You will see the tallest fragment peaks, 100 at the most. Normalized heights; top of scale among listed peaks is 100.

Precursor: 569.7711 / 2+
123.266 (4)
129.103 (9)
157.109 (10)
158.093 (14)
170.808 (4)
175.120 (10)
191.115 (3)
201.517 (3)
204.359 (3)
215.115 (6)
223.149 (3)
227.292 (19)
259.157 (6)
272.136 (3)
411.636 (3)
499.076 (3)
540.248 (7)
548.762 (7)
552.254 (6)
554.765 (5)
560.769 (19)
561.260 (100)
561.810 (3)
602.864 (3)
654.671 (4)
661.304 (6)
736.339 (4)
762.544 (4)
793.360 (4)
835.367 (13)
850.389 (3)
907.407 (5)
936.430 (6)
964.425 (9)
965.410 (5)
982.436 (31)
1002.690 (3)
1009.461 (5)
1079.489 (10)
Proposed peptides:
* RFSSSGGGGGGGR | high, 99%
Mods: none | Share of listed intensity explained: 68% | Backbone bonds with an ion: 8 of 12 | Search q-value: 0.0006 | Protein match: Keratin, type I cytoskeletal 9 (KRT9, P35527) | Location: 34-46 | Taxon: Homo sapiens | Neutral mass: 1137.528 Da | Order taken from the database: S5-G8
Peak annotations: y1-H2O (157.109); y1-NH3 (158.093); y1 (175.120); y2-NH3 (215.115); y3-NH3 (272.136); prec-H2O²⁺ (560.769); prec-NH3²⁺ (561.260); y9 (661.304); b8 (736.339); b9 (793.360); y11 (835.367); b10 (850.389); b11 (907.407); a12 (936.430); b12 (964.425); y12-NH3 (965.410); y12 (982.436)

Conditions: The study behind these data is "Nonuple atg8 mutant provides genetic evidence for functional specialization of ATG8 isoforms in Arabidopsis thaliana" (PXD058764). Species of origin: Arabidopsis thaliana. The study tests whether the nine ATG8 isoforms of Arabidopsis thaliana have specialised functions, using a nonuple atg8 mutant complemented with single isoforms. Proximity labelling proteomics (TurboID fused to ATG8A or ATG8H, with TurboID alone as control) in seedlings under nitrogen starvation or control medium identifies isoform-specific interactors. Experimental condition: strain: Col-0; material: seedlings, 7-day-old; extract: streptavidin pull-down of biotinylated proteins, on-bead trypsin digest. Digested with trypsin. Acquisition details: instrument Orbitrap Exploris 480, fragmentation HCD.